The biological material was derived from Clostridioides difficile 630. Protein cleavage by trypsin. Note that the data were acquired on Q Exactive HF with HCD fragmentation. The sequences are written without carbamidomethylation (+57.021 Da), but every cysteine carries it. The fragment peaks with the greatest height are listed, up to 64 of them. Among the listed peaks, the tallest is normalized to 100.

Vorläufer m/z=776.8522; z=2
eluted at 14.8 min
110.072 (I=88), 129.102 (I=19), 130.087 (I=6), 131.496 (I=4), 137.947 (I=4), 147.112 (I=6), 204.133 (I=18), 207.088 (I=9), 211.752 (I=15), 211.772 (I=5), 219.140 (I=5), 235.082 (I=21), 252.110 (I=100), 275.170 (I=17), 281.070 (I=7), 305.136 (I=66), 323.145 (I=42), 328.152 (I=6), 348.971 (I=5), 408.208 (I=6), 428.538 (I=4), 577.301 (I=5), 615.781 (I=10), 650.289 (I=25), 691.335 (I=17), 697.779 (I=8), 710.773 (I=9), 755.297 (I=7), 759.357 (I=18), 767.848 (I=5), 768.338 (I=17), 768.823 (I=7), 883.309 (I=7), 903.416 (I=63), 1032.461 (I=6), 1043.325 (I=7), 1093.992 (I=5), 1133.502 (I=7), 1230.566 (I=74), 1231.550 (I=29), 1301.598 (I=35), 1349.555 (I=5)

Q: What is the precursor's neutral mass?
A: 1551.690 Da. Working: subtract the proton mass 1.00728 from the m/z, then multiply by 2.

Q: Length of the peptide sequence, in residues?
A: 16 amino acid residues.

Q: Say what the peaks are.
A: y1 (147.112), y2 (204.133), y3 (275.170), y7 (577.301), y8 (691.335), y10 (903.416), y11 (1032.461), y12 (1133.502), y13 (1230.566), y13++ (615.781), y14 (1301.598), b2 (252.110), b3 (323.145), b6 (650.289), b14 (1349.555), y1-H2O (129.102), y1-NH3 (130.087), b2-NH3 (235.082), b3-H2O (305.136), precursor-H2O++ (767.848), precursor-NH3++ (768.338), int. PTE (328.152), imm(H) (110.072)

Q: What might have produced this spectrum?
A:
* HNAPTEPDNSGSAAGK 99%

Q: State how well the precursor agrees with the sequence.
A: Calculation gives m/z 776.8530, hence an error of -1.0 ppm.